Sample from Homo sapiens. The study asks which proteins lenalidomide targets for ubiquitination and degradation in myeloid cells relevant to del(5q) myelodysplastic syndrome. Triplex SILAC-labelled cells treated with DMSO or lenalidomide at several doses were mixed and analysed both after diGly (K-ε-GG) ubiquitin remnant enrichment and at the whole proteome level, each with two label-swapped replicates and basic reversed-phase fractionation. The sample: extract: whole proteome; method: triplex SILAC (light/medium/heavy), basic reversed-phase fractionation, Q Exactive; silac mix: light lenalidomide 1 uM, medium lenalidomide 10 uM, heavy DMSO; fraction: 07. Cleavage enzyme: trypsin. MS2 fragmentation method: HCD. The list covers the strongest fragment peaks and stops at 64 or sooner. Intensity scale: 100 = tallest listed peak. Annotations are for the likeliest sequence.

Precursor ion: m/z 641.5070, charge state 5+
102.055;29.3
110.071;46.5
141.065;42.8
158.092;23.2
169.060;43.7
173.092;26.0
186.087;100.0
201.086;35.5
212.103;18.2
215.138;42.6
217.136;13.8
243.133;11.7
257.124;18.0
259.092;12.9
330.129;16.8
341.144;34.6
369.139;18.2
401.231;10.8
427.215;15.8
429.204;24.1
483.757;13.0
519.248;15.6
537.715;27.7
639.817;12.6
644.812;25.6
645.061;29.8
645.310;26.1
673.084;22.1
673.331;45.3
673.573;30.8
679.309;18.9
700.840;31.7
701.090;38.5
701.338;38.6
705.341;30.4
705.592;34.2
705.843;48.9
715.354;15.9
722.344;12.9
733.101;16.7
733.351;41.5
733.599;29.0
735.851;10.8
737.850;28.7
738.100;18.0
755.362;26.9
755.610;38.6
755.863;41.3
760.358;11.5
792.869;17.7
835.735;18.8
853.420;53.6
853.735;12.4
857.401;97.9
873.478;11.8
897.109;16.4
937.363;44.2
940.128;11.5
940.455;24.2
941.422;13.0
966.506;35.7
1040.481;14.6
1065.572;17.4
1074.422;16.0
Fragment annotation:
immonium E: 102.055
immonium H: 110.071
a2: 158.092
b2-NH3: 169.060
b2: 186.087
b3: 257.124
internal AEE: 330.129
b4-NH3: 369.139
y4: 519.248
y9^2+: 537.715
b12-H2O^2+: 639.817
y12^2+: 679.309
b14-NH3^2+: 733.351
y13^2+: 735.851
y14^2+: 792.869
y22^3+: 835.735
y24^3+: 897.109
y8: 937.363
y25^3+: 940.128
y25^3+ M+1: 940.455
b10: 1040.481
y9: 1074.422
First choice: ANAEELANNLKQEGHNLGLLHGDMDQSER
Estimated confidence: 90%
Chemical formula: C131H211N43O49S
Explained intensity: 33%
Organism: Homo sapiens
Neutral mass: 3202.499 Da
Probably co-isolated: RMLPPEELVPYYTDAK, charge 3, m/z 641.33; its peaks: b3 401.231, b7 853.420, y7 857.401, b8 966.506, b9 1065.572